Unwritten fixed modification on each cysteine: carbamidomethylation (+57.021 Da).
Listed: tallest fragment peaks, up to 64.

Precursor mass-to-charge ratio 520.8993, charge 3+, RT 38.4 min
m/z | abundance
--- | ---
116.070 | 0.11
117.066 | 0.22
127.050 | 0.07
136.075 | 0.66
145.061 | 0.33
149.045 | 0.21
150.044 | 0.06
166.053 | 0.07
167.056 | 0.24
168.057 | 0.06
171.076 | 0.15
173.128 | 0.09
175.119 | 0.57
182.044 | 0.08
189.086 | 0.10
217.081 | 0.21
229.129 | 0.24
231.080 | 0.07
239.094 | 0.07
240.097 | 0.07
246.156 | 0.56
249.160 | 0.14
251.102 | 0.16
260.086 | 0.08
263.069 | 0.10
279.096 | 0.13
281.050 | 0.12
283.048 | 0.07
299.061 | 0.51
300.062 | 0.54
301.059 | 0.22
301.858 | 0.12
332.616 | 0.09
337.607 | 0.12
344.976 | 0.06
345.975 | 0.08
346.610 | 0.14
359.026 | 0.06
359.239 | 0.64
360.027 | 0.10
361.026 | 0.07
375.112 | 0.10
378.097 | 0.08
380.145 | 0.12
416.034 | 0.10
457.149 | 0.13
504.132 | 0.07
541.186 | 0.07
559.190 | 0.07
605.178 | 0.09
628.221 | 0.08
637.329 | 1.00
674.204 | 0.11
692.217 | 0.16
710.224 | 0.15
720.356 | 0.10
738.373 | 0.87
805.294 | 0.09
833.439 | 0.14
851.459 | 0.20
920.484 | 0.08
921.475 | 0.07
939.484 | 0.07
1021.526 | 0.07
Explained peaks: {"637.329": "y5", "738.373": "y6", "136.075": "imm Y", "359.239": "y3", "175.119": "y1", "246.156": "y2", "145.061": "b2", "229.129": "y2-NH3", "117.066": "a2", "217.081": "int. TD", "851.459": "y7", "692.217": "b7-H2O", "251.102": "int. DY-CO", "710.224": "b7", "171.076": "int. TS-H2O", "279.096": "int. DY", "380.145": "int. TDY", "189.086": "int. TS", "263.069": "int. DM(ox)", "375.112": "b4", "805.294": "b8-H2O", "920.484": "y8-H2O", "378.097": "int. DDM(ox)", "260.086": "b3", "1021.526": "y9-H2O", "127.050": "b2-H2O", "504.132": "b5-H2O"}
Candidate: SGDDM(ox)TSLTDYIAR
Probability: 0.99
Also possible: none
Formula: C63H101N17O27S
Calculated monoisotopic mass: 1559.6774 Da
Precursor error: -0.8 ppm
Share of listed intensity explained: 61%
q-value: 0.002
Neutral mass: 1559.676 Da
Order not fixed by the main ion series: S1-G2, M5-S7, D10-Y11

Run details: Protease for the digest: trypsin. Fragmentation: HCD; instrument: Q Exactive.